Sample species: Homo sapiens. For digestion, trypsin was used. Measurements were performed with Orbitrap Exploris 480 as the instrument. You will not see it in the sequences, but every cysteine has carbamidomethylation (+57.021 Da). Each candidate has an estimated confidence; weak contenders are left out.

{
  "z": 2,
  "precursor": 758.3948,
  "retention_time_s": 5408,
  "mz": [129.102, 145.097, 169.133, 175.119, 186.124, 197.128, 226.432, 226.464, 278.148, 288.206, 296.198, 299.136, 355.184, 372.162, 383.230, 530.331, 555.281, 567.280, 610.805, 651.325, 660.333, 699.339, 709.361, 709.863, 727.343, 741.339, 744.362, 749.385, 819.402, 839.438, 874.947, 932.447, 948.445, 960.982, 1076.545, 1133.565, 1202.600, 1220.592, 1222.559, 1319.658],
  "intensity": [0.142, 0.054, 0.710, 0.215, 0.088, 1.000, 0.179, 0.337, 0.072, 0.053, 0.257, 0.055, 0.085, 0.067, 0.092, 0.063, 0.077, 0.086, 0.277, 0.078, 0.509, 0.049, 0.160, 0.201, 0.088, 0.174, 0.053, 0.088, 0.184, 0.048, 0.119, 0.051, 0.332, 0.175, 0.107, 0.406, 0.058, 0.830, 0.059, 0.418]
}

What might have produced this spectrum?
PVVSGKECEEIIR (99%)

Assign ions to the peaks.
169.133 a_2; 175.119 y_1; 186.124 internal GK; 197.128 b_2; 288.206 y_2; 296.198 b_3; 383.230 b_4; 530.331 y_4; 567.280 y_9^2+; 610.805 y_10^2+; 651.325 y_11-18^2+; 660.333 y_11^2+; 709.863 y_12^2+; 749.385 prec-18^2+; 819.402 y_6; 948.445 y_7; 1076.545 y_8; 1133.565 y_9; 1202.600 y_10-18; 1220.592 y_10; 1319.658 y_11